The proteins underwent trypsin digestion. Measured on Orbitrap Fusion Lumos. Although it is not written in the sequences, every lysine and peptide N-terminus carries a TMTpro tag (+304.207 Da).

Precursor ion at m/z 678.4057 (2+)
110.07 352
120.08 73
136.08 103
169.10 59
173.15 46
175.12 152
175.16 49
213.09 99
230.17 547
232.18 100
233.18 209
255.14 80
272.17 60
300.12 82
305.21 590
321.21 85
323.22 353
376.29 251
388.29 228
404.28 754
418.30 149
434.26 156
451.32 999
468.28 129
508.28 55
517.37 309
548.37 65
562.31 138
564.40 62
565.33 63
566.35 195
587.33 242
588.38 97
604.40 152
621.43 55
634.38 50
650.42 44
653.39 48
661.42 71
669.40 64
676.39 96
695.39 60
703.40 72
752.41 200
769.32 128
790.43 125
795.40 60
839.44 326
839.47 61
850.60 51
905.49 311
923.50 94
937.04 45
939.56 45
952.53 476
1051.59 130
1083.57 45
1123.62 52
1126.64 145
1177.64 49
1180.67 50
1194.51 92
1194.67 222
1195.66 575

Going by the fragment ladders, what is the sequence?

Precursor record: m/z 678.4057 | charge 2+ | neutral mass 1354.797 Da.

Reading from the C-terminal end, the y series starts at water plus a proton (19.018):
y1 451.32: +432.30 = K(+304.21)
y2 566.35: +115.03 = D
y3 695.39: +129.04 = E
y4 752.41: +57.02 = G
y5 839.44: +87.03 = S
y6 952.53: +113.09 = L/I
Spacing between the final y ion and MH+: 403.27 = V with the terminal +304.21

b fragments, read from the N-terminus, starting with one proton (1.007):
b1 404.28: +403.27 = V with the terminal +304.21
b2 517.37: +113.09 = L/I
b3 604.40: +87.03 = S
b4 661.42: +57.02 = G
b6 905.49: +244.07 = a mass that would fit D + E, or M(+15.99) + P
Delta mass, final b ion to full peptide (MH+ minus water): 432.30 = K(+304.21)

The match is VLSGEDK (calculated mass 1354.795 Da). Telling L from I takes more than these masses.

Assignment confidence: 0.99
Identified fragments: 451.32: y1 | 404.28: b1 | 305.21: tag ion | 952.53: y6 | 839.44: y5 | 905.49: b6 | 517.37: b2 | 376.29: a1 | 752.41: y4 | 566.35: y2 | 604.40: b3 | 661.42: b4 | 669.40: p-H2O^2 | 695.39: y3